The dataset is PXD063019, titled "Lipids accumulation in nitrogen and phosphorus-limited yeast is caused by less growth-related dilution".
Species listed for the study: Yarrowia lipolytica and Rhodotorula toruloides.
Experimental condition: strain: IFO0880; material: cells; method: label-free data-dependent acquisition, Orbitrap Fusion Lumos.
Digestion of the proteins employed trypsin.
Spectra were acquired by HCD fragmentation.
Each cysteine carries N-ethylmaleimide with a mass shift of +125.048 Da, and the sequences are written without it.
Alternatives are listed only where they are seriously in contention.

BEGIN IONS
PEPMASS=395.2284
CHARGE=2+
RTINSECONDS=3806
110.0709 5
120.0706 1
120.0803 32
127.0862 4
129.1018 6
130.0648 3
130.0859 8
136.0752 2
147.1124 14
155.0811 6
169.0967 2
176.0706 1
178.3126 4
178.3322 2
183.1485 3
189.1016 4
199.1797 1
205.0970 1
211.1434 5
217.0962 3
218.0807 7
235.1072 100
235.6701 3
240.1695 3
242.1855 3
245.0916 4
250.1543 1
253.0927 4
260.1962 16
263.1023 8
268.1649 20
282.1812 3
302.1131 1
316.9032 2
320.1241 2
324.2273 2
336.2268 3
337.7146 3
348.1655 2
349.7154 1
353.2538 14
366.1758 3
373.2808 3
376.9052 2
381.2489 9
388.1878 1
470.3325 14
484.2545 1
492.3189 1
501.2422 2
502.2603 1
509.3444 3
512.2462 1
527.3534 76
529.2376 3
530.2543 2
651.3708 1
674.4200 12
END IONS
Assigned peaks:
  147.1124 y1
  260.1962 y2
  373.2808 y3
  470.3325 y4
  235.6701 y4^2
  527.3534 y5
  674.4200 y6
  337.7146 y6^2
  263.1023 b2
  320.1241 b3
  530.2543 b5
  129.1018 y1-H2O
  130.0859 y1-NH3
  242.1855 y2-H2O
  245.0916 b2-H2O
  302.1131 b3-H2O
  512.2462 b5-H2O
  235.1072 a2
  127.0862 internal GP-CO
  155.0811 internal GP
  183.1485 internal PL-CO
  205.0970 internal FG
  211.1434 internal PL
  268.1649 internal GPL
  324.2273 internal PLI
  381.2489 internal GPLI
  120.0803 F immonium
What it could be:
- N[+0.9840]FGPLIK (confidence 99%)
Chemical formula: C38H60N8O10
Theoretical neutral mass: 788.4432 Da
Explained intensity: 81%
Bonds covered: 6 of 6
Residues the ladder does not order: none